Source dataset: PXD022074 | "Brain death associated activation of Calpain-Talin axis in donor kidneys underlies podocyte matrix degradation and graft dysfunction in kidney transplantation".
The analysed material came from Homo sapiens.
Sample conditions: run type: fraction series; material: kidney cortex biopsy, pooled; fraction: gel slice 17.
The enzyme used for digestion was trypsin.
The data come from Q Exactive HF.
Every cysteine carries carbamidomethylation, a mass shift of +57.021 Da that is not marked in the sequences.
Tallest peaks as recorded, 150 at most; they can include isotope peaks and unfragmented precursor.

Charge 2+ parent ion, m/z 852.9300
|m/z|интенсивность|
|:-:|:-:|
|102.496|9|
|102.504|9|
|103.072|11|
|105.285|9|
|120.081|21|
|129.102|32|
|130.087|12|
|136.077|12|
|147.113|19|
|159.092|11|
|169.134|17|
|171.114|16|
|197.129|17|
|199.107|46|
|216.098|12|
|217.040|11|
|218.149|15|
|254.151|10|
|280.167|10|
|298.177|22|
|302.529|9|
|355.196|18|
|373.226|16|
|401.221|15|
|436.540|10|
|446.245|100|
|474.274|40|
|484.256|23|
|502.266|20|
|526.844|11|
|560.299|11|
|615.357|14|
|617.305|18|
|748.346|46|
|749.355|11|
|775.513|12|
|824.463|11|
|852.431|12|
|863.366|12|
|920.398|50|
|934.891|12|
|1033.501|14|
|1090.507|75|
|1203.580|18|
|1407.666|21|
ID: TPVGFIGLGN[Deamidated]MGNPMAK
Estimated confidence: 99%
Runners-up: none in contention
PTMs: deamidation on N10
Formula: C75H121N19O22S2
Calculated monoisotopic mass: 1703.8375 Da
Error: +4.7 ppm
Matched intensity: 78%
Matched peaks:
* 120.081 = imm(F)
* 129.102 = y1-H2O
* 130.087 = y1-NH3
* 147.113 = y1
* 169.134 = internal-PV-CO
* 171.114 = a2
* 197.129 = internal-PV
* 199.107 = b2
* 218.149 = y2
* 254.151 = internal-PVG
* 280.167 = b3-H2O
* 298.177 = b3
* 355.196 = b4
* 446.245 = y4
* 474.274 = a5
* 484.256 = b5-H2O
* 502.266 = b5
* 615.357 = b6
* 617.305 = y6
* 748.346 = y7
* 749.355 = y7 isotope
* 824.463 = b9-H2O
* 863.366 = y8
* 920.398 = y9
* 1090.507 = y11
* 1203.580 = y12
* 1407.666 = y14